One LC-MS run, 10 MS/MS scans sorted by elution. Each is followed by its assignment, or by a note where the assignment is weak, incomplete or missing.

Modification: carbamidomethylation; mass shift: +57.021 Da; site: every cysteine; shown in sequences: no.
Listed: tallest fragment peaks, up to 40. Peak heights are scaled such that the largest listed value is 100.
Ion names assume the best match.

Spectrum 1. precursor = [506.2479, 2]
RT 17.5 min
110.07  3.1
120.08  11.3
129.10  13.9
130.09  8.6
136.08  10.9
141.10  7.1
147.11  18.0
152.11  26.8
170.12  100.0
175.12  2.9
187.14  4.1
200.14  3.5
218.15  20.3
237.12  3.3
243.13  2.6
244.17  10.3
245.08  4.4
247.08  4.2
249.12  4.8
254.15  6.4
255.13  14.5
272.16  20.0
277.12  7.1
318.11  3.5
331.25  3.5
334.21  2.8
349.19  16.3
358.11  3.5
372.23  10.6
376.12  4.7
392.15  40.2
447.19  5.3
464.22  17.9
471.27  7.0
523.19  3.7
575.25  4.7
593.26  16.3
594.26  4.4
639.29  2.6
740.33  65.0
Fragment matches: 147.11 is y1 +K; 218.15 is y2 +A; 349.19 is y3 +M; 464.22 is y4 +D; 593.26 is y5 +E; 740.33 is y6 +F; 272.16 is b2 +GK[hydroxyisobutyryl]; 129.10 is y1-H2O; 130.09 is y1-NH3; 200.14 is y2-H2O; 575.25 is y5-H2O; 254.15 is b2-H2O; 255.13 is b2-NH3; 244.17 is a2; 245.08 is internal ED; 247.08 is internal DM; 249.12 is internal FE-CO; 277.12 is internal FE; 318.11 is internal DMA; 358.11 is internal EDM-H2O; 376.12 is internal EDM; 392.15 is internal FED; 523.19 is internal FEDM; 120.08 is immonium F
Suggested sequence: GK[hydroxyisobutyryl]FEDMAK
Confidence in the match: very likely
Also possible: nothing close

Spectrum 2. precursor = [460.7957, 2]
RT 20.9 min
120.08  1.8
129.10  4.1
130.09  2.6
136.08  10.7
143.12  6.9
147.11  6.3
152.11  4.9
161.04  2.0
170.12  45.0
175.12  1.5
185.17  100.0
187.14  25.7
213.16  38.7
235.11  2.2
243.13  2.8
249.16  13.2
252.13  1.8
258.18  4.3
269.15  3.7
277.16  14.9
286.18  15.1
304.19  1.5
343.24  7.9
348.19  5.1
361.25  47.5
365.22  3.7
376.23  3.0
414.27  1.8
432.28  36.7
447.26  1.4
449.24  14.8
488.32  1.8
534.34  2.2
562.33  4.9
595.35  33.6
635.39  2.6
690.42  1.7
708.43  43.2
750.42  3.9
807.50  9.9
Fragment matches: 147.11 is y1 +K; 361.25 is y2 +K[hydroxyisobutyryl]; 432.28 is y3 +A; 595.35 is y4 +Y; 708.43 is y5 +L; 807.50 is y6 +V; 213.16 is b2 +IV; 129.10 is y1-H2O; 130.09 is y1-NH3; 343.24 is y2-H2O; 414.27 is y3-H2O; 185.17 is a2; 235.11 is internal YA; 249.16 is internal LY-CO; 258.18 is internal AK[hydroxyisobutyryl]-CO; 277.16 is internal LY; 286.18 is internal AK[hydroxyisobutyryl]; 348.19 is internal LYA; 376.23 is internal VLY; 447.26 is internal VLYA; 449.24 is internal YAK[hydroxyisobutyryl]; 562.33 is internal LYAK[hydroxyisobutyryl]; 136.08 is immonium Y
Suggested sequence: IVLYAK[hydroxyisobutyryl]K
Confidence in the match: very likely
Also possible: nothing close

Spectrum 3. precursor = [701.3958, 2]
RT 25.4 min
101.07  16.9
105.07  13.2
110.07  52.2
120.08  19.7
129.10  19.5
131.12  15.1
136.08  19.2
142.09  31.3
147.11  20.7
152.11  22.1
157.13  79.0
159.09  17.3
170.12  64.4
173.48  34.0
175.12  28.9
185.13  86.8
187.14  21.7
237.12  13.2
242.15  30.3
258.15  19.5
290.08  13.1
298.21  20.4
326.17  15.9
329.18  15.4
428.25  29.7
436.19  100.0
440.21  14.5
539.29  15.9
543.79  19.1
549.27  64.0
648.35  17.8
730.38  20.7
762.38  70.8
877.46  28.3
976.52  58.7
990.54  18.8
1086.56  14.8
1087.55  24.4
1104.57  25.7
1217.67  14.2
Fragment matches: 147.11 is y1 +K; 436.19 is y3 +CE; 549.27 is y4 +I; 648.35 is y5 +V; 762.38 is y6 +N; 976.52 is y7 +K[hydroxyisobutyryl]; 1104.57 is y8 +Q; 1217.67 is y9 +L; 185.13 is b2 +LA; 298.21 is b3 +L; 129.10 is y1-H2O; 258.15 is y2-H2O; 1086.56 is y8-H2O; 1087.55 is y8-NH3; 543.79 is y8-H2O++; 157.13 is a2; 242.15 is internal LQ; 290.08 is internal CE; 329.18 is internal K[hydroxyisobutyryl]N; 428.25 is internal K[hydroxyisobutyryl]NV; 101.07 is immonium Q
Suggested sequence: LALQK[hydroxyisobutyryl]NVICEK
Confidence in the match: very likely
Also possible: nothing close

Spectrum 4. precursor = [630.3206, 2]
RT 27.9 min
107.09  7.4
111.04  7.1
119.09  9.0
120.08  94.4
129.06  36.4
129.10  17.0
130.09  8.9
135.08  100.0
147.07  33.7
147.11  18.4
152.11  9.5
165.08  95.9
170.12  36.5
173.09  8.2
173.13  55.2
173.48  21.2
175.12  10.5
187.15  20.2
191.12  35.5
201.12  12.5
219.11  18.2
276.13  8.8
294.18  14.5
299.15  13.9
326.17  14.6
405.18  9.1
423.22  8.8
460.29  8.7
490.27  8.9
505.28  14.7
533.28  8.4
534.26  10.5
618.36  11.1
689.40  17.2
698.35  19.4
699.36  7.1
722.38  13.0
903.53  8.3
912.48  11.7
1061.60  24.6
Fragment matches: 147.11 is y1 +K; 294.18 is y2 +F; 423.22 is y3 +E; 698.35 is y5 +FQ; 912.48 is y6 +K[hydroxyisobutyryl]; 219.11 is b2 +FA; 129.10 is y1-H2O; 130.09 is y1-NH3; 533.28 is y4-H2O; 191.12 is a2; 405.18 is internal FQE; 490.27 is internal K[hydroxyisobutyryl]FQ; 120.08 is immonium F
Suggested sequence: FAEK[hydroxyisobutyryl]FQEFK
Confidence in the match: very likely
Also possible: nothing close

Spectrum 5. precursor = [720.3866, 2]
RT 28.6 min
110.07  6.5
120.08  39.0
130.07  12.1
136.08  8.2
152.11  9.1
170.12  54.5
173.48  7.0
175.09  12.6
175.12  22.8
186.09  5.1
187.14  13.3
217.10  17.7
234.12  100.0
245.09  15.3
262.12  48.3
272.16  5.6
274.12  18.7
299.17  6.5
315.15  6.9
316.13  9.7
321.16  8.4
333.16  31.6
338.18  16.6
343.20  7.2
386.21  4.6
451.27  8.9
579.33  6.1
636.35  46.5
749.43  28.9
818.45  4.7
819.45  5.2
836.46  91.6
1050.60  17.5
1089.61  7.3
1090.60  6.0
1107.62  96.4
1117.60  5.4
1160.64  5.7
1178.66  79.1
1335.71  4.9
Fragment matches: 175.12 is y1 +R; 338.18 is y2 +Y; 451.27 is y3 +I; 579.33 is y4 +Q; 636.35 is y5 +G; 749.43 is y6 +L; 836.46 is y7 +S; 1050.60 is y8 +K[hydroxyisobutyryl]; 1107.62 is y9 +G; 1178.66 is y10 +A; 262.12 is b2 +NF; 333.16 is b3 +A; 321.16 is y2-NH3; 818.45 is y7-H2O; 1089.61 is y9-H2O; 1090.60 is y9-NH3; 1160.64 is y10-H2O; 245.09 is b2-NH3; 315.15 is b3-H2O; 316.13 is b3-NH3; 234.12 is a2; 186.09 is internal GQ; 272.16 is internal GK[hydroxyisobutyryl]; 299.17 is internal LGQ; 343.20 is internal AGK[hydroxyisobutyryl]; 386.21 is internal SLGQ; 120.08 is immonium F; 136.08 is immonium Y
Suggested sequence: NFAGK[hydroxyisobutyryl]SLGQIYR
Confidence in the match: very likely
Also possible: nothing close

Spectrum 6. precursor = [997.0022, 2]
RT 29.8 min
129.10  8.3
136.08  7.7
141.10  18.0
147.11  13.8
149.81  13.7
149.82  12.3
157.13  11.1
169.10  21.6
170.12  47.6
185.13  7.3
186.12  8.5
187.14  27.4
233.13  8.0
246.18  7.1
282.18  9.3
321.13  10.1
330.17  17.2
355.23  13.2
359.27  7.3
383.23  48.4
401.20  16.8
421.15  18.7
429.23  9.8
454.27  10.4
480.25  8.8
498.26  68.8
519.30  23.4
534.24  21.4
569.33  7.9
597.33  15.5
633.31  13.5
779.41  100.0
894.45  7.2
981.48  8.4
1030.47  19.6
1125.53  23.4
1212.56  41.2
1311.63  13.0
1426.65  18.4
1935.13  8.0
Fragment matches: 147.11 is y1 +K; 246.18 is y2 +V; 359.27 is y3 +L; 519.30 is y4 +C; 779.41 is y6 +PY; 894.45 is y7 +D; 981.48 is y8 +S; 1125.53 is y10 +GS; 1212.56 is y11 +S; 1426.65 is y13 +DV; 185.13 is b2 +AL; 282.18 is b3 +P; 1311.63 is b13; 129.10 is y1-H2O; 498.26 is b10-NH3++; 157.13 is a2; 141.10 is internal PA-CO; 169.10 is internal PA; 383.23 is internal PAK[hydroxyisobutyryl]; 421.15 is internal PYC; 429.23 is internal K[hydroxyisobutyryl]DV; 534.24 is internal PYCL; 633.31 is internal PYCLV; 136.08 is immonium Y
Suggested sequence: ALPAK[hydroxyisobutyryl]DVSGSSDPYCLVK
Confidence in the match: very likely
Also possible: nothing close

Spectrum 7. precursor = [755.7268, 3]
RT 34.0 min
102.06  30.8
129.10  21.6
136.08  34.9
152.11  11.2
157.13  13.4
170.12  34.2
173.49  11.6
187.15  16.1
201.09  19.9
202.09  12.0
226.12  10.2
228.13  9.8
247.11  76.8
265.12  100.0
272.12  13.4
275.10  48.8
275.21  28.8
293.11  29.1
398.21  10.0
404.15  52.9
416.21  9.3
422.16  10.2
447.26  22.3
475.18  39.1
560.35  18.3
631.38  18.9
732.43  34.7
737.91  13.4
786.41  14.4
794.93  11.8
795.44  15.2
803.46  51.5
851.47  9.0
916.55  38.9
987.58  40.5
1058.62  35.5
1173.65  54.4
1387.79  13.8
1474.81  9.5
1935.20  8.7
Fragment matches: 275.21 is y2 +KK; 447.26 is y4 +GD; 560.35 is y5 +L; 631.38 is y6 +A; 732.43 is y7 +T; 803.46 is y8 +A; 916.55 is y9 +L; 987.58 is y10 +A; 1058.62 is y11 +A; 1173.65 is y12 +D; 1387.79 is y13 +K[hydroxyisobutyryl]; 1474.81 is y14 +S; 737.91 is y14++; 794.93 is y15++ +N; 851.47 is y16++ +L; 293.11 is b2 +EY; 422.16 is b3 +E; 129.10 is y1-H2O; 786.41 is y15-NH3++; 275.10 is b2-H2O; 404.15 is b3-H2O; 475.18 is b4-H2O; 102.06 is a1; 265.12 is a2; 201.09 is internal EA; 228.13 is internal LN; 272.12 is internal EAA; 398.21 is internal NSK[hydroxyisobutyryl]-H2O; 416.21 is internal NSK[hydroxyisobutyryl]; 136.08 is immonium Y; 795.44 is y15++ isotope
Suggested sequence: EYEAALNSK[hydroxyisobutyryl]DAALATALGDKK
Confidence in the match: very likely
Also possible: nothing close

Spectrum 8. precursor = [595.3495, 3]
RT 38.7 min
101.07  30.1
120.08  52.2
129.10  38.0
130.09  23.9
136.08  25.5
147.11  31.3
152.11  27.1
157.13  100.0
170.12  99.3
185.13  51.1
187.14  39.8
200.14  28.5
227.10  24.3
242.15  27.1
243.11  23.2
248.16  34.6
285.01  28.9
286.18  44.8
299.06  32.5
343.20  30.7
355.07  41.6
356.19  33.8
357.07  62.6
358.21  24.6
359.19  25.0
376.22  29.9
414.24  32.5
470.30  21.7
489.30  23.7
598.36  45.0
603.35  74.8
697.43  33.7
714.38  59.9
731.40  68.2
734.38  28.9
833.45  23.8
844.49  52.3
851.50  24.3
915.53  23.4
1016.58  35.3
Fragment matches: 147.11 is y1 +K; 248.16 is y2 +T; 376.22 is y3 +Q; 489.30 is y4 +L; 603.35 is y5 +N; 731.40 is y6 +Q; 844.49 is y7 +L; 915.53 is y8 +A; 1016.58 is y9 +T; 185.13 is b2 +AL; 470.30 is b4 +AK[hydroxyisobutyryl]; 598.36 is b5 +Q; 129.10 is y1-H2O; 130.09 is y1-NH3; 358.21 is y3-H2O; 359.19 is y3-NH3; 714.38 is y6-NH3; 414.24 is y7-NH3++; 851.50 is b8-H2O; 157.13 is a2; 242.15 is internal LQ; 243.11 is internal QN; 286.18 is internal AK[hydroxyisobutyryl]; 343.20 is internal K[hydroxyisobutyryl]Q; 356.19 is internal LQN; 101.07 is immonium Q
Suggested sequence: ALAK[hydroxyisobutyryl]QVATALQNLQTK
Confidence in the match: very likely
Also possible: nothing close

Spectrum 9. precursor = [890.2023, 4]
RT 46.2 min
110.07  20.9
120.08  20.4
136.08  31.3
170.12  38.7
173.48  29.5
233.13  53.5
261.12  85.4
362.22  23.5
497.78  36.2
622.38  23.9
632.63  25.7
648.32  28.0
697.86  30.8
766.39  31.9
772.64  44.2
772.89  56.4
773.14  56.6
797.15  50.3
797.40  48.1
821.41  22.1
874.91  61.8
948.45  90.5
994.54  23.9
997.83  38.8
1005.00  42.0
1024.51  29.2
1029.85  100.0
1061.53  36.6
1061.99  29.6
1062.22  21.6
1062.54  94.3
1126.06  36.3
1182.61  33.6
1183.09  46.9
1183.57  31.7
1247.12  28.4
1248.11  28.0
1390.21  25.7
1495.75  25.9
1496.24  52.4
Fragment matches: 622.38 is y5; 362.22 is y6++ +T; 994.54 is y9 +AAE; 497.78 is y9++; 648.32 is y12++ +EGD; 697.86 is y13++ +V; 766.39 is y14++ +H; 874.91 is y16++ +GC; 948.45 is y17++ +F; 632.63 is y17+++; 1005.00 is y18++ +L; 1061.53 is y19++ +L; 1126.06 is y20++ +E; 1247.12 is y22++ +EL; 1495.75 is y26++; 1029.85 is y27+++ +P; 261.12 is b2 +YP; 233.13 is a2; 110.07 is immonium H; 120.08 is immonium F; 136.08 is immonium Y; 1496.24 is y26++ isotope
Suggested sequence: YPIPPPDAK[hydroxyisobutyryl]ELELLFGCHVEGDAAETPPRPR
Confidence in the match: likely
Also possible: nothing close

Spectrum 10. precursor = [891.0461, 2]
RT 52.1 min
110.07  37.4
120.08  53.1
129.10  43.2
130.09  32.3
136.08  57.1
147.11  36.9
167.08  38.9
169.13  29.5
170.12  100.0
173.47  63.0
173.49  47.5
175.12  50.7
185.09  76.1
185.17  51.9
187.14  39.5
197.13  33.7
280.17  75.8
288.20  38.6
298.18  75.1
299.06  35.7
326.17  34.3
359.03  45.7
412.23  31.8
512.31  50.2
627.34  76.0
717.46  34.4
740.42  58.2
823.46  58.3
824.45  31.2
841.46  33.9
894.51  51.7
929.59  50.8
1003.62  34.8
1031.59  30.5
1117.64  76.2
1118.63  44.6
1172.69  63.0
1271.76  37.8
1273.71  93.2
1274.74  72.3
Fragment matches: 147.11 is y1 +K; 717.46 is y6; 929.59 is y8 +VL; 1172.69 is y10 +NE; 1271.76 is y11 +V; 129.10 is y1-H2O; 130.09 is y1-NH3; 185.17 is a2
Suggested sequence: VLPSIVNEVLK[hydroxyisobutyryl]SVVAK
Confidence in the match: long shot
Also possible: nothing close

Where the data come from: The sample derives from Mus musculus. Digestion was done with trypsin. The spectra come from Q Exactive Plus, and fragmentation was by HCD.